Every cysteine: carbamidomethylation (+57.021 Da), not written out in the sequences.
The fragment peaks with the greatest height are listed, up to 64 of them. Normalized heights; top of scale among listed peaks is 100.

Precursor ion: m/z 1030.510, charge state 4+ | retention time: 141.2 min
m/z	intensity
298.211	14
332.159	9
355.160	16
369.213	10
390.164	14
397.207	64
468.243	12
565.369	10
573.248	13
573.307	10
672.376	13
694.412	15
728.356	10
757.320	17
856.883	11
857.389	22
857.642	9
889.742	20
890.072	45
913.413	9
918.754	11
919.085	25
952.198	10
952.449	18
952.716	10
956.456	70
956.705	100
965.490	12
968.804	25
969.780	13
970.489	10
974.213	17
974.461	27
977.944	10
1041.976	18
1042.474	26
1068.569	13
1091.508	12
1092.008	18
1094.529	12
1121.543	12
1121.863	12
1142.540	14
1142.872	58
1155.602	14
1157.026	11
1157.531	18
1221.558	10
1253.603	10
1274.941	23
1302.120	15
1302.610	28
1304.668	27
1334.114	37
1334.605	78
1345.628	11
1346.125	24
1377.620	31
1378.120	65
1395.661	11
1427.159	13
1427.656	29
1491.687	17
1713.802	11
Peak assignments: 573.248 is y4 | 856.883 is y13^2 | 913.413 is y14^2 +I | 977.944 is y15^2 +E | 1041.976 is y16^2 +Q | 1091.508 is y17^2 +V | 1157.026 is y18^2 +M | 1221.558 is y19^2 +E | 857.389 is y20^3 +Q | 1334.114 is y21^2 +P | 889.742 is y21^3 | 1377.620 is y22^2 +S | 918.754 is y22^3 | 1427.159 is y23^2 +V | 1142.540 is y28^3 | 298.211 is b3 +ILA | 565.369 is b6 +PGI | 694.412 is b7 +E | 1345.628 is y22-CH4SO^2 | 332.159 is internal PFS | 355.160 is internal PQE | 397.207 is internal PGIE | 890.072 is y21^3 13C | 919.085 is y22^3 13C | 1042.474 is y16^2 13C | 1092.008 is y17^2 13C | 1157.531 is y18^2 13C | 1334.605 is y21^2 13C | 1346.125 is y22-CH4SO^2 13C | 1378.120 is y22^2 13C | 1427.656 is y23^2 13C
ID: ILAPGIEPFSLQVSPQEMVQEIHQVLM[Oxidation]DREDTCHR, probability 90%
Modified residues: oxidation on M27 | Measured neutral mass: 4118.011 Da | Residues the ladder does not order: I1-A3, P4-I6, P8-Q12, H23-D31, T32-R35

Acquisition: The study covers Homo sapiens and Mus musculus. For digestion, trypsin was used. Acquisition was done on Q Exactive.